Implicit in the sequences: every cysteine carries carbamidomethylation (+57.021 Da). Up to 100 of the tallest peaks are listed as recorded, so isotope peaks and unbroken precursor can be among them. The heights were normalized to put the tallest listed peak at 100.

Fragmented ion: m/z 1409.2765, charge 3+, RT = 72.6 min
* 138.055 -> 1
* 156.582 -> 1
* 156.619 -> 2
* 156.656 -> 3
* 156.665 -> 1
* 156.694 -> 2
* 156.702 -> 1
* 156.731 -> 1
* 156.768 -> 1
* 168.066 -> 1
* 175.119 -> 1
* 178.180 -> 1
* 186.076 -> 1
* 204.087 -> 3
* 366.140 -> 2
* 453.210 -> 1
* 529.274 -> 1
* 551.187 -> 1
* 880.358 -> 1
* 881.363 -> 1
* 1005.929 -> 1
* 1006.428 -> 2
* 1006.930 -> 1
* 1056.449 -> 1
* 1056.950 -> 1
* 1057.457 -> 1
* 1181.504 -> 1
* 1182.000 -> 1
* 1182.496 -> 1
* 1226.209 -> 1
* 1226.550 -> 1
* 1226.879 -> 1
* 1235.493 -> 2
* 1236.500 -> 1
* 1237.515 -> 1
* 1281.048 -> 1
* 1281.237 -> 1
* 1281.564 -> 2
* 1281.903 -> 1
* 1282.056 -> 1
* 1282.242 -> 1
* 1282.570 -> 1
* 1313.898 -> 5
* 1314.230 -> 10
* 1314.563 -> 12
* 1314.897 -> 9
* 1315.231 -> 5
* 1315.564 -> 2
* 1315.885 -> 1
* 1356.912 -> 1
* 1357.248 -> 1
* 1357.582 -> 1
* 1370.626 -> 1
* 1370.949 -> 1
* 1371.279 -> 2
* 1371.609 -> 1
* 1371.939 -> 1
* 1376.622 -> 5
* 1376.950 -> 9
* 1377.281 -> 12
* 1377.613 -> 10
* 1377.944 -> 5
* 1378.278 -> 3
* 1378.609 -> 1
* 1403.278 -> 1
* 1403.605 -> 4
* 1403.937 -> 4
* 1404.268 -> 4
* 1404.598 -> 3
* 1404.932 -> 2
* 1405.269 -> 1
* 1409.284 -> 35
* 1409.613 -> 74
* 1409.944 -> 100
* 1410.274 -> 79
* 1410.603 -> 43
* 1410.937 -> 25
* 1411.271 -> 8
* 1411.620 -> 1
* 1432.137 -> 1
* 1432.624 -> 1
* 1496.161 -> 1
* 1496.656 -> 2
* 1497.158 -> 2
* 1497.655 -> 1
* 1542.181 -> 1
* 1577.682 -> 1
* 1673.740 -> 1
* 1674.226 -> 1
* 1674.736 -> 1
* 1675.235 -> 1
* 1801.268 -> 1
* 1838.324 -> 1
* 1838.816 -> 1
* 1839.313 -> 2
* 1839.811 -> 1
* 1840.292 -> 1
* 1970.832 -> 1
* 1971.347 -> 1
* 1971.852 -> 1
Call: ASQPS[Phospho]PPAQEAGYSTLAQSYTPDHPSELPEEPSS[Phospho]PQER, probability 0.65; else ASQPS[Phospho]PPAQEAGYSTLAQSYTPDHPSELPEEPS[Phospho]SPQER, probability 0.20; else AS[Phospho]QPSPPAQEAGYSTLAQSYTPDHPSELPEEPSS[Phospho]PQER, probability 0.05
The fragments leave the site open.
Taxon: Mus musculus; Precursor neutral mass: 4224.808 Da
Explained peaks (first sequence):
175.119 y1
529.274 y4
880.358 y7
1235.493 y10
1005.929 y17++
1056.449 y18++
1181.504 y20++
1281.048 y22++
1838.324 y33++
1313.898 y35+++
551.187 b5
1496.161 b28++
1673.740 b31++
453.210 b5-H3PO4
1376.622 prec-H3PO4+++
1403.278 prec-H2O+++
881.363 y7 isotope
1006.428 y17++ isotope
1006.930 y17++ 2nd isotope
1056.950 y18++ isotope
1057.457 y18++ 2nd isotope
1182.000 y20++ isotope
1182.496 y20++ 2nd isotope
1236.500 y10 isotope
1314.230 y35+++ isotope
1314.563 y35+++ 2nd isotope
1314.897 y35+++ 3rd isotope
1376.950 prec-H3PO4+++ isotope
1377.281 prec-H3PO4+++ 2nd isotope
1377.613 prec-H3PO4+++ 3rd isotope
1403.605 prec-H2O+++ isotope
1403.937 prec-H2O+++ 2nd isotope
1404.268 prec-H2O+++ 3rd isotope
1496.656 b28++ isotope
1497.158 b28++ 2nd isotope
1497.655 b28++ 3rd isotope
1838.816 y33++ isotope
1839.313 y33++ 2nd isotope
1839.811 y33++ 3rd isotope

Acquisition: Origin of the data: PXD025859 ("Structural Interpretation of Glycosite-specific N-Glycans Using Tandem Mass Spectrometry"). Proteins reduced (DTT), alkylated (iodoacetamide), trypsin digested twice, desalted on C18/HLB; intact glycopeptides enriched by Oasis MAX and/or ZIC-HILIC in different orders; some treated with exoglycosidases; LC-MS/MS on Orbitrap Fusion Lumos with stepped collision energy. Sample conditions: organism: Mus musculus; material: brain; treatment: untreated; extract: MAX glycopeptide enrichment. The protease used was trypsin. Fragmentation was carried out by HCD, with Orbitrap Fusion Lumos as the instrument.